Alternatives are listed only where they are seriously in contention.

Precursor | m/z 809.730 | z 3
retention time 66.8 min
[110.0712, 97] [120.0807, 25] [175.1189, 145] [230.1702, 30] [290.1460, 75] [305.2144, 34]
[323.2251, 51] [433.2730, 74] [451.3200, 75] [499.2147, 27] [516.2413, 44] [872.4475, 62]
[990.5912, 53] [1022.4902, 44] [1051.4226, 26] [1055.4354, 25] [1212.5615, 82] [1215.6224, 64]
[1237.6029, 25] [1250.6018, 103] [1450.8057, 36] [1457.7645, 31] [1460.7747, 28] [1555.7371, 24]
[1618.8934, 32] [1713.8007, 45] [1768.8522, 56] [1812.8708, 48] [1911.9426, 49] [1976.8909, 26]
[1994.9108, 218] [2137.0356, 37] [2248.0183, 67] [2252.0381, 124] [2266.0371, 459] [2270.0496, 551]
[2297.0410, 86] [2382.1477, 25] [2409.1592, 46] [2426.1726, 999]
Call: (+304.21)-QPSGAGLC(+57.02)DITEGTVVPEDR and a sodium ion in place of a proton (+21.982 Da), position not fixed by the fragments
Match probability: 40%
Matched peaks:
[110.0712, 97] [unknown] [120.0807, 25] [unknown] [175.1189, 145] [y1] [230.1702, 30] [unknown] [290.1460, 75] [y2] [305.2144, 34] [tag ion]
[323.2251, 51] [unknown] [433.2730, 74] [b1] [451.3200, 75] [unknown] [499.2147, 27] [y4-NH3] [516.2413, 44] [y4] [872.4475, 62] [y8]
[990.5912, 53] [unknown] [1022.4902, 44] [unknown] [1051.4226, 26] [unknown] [1055.4354, 25] [unknown] [1212.5615, 82] [b9] [1215.6224, 64] [y11]
[1237.6029, 25] [unknown] [1250.6018, 103] [unknown] [1450.8057, 36] [unknown] [1457.7645, 31] [unknown] [1460.7747, 28] [unknown] [1555.7371, 24] [b12]
[1618.8934, 32] [unknown] [1713.8007, 45] [b14] [1768.8522, 56] [unknown] [1812.8708, 48] [b15] [1911.9426, 49] [b16] [1976.8909, 26] [y19-H2O]
[1994.9108, 218] [y19] [2137.0356, 37] [unknown] [2248.0183, 67] [unknown] [2252.0381, 124] [unknown] [2266.0371, 459] [unknown] [2270.0496, 551] [unknown]
[2297.0410, 86] [unknown] [2382.1477, 25] [unknown] [2409.1592, 46] [unknown] [2426.1726, 999] [unknown]

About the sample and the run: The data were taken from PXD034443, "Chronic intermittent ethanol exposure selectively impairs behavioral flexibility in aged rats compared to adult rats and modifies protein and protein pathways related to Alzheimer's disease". The sample was obtained from Rattus norvegicus. Conditions of this sample: material: hippocampus; time: aged (70 weeks old at start); tmt mix: ethanol gavage and water gavage rats; fraction: 12. enzyme=trypsin. Note that the instrument was Q Exactive HF.